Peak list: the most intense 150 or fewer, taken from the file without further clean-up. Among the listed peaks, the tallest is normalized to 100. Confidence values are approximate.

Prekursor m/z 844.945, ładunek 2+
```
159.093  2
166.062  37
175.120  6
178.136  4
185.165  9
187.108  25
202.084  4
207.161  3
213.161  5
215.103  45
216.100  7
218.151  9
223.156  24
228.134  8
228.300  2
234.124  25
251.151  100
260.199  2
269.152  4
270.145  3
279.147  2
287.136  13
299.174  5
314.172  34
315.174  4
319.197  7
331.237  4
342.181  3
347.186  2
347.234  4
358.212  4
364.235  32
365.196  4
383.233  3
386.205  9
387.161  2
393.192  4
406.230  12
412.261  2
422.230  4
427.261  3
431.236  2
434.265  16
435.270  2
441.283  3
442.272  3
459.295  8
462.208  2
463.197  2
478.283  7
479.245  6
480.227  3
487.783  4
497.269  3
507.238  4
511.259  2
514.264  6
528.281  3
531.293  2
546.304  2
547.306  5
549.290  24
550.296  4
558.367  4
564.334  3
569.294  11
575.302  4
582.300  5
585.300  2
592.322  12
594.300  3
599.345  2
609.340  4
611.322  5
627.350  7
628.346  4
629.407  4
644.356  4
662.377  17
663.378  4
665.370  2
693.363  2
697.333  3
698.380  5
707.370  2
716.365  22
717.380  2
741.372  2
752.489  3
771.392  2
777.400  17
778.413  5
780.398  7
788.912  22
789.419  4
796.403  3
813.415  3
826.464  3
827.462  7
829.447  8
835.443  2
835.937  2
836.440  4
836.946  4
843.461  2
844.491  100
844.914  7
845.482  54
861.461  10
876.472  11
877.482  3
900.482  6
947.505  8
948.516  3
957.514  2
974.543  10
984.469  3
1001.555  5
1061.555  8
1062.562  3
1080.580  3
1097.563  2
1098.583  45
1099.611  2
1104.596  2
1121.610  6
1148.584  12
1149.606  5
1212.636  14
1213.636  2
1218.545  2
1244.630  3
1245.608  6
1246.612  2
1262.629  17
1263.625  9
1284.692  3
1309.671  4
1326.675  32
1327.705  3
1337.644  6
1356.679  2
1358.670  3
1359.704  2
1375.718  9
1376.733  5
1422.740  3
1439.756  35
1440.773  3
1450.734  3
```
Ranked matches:
1. DVVLNSNAVDIN[Deamidated]SSIK - fairly high
Modifications: deamidation on N12
Elemental formula: C71H121N19O28
Calculated monoisotopic mass: 1687.8628 Da
Share of listed intensity explained: 25%
Bonds covered: 13 of 15
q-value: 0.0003
Measured neutral mass: 1687.875 Da
Order taken from the database: D1-V2, I15-K16
Identified fragments:
b2	215.10
b3	314.17
a2	187.11
y5	549.29
y7	777.40
y6	662.38
y12	1262.63
y4	434.27
y11	1148.58
y8	876.47
y13	1375.72
y12 isotope	1263.63
y10	1061.56
y9	947.51
y12-NH3	1245.61
y15-H2O++	778.41
y13 isotope	1376.73
parent-NH3++ isotope	836.95
y3	347.23
b3 isotope	315.17
y6-H2O	644.36
y5 isotope	550.30
parent-NH3++	836.44
y6 isotope	663.38
y10 isotope	1062.56
y9 isotope	948.52
y8 isotope	877.48
b8	813.42
y13-NH3	1358.67
y12-H2O	1244.63
b4	427.26
y2	260.20
y4 isotope	435.27
y12-NH3 isotope	1246.61

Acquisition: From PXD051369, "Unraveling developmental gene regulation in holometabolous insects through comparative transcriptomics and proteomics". Sample organism: Bombyx mori. Experimental condition: material: whole animal; time: pupa, day 3 post-pupation; stage: pupa. Protein digestion was performed with trypsin. Peptides were fragmented with HCD and the spectra were recorded on Orbitrap Exploris 480.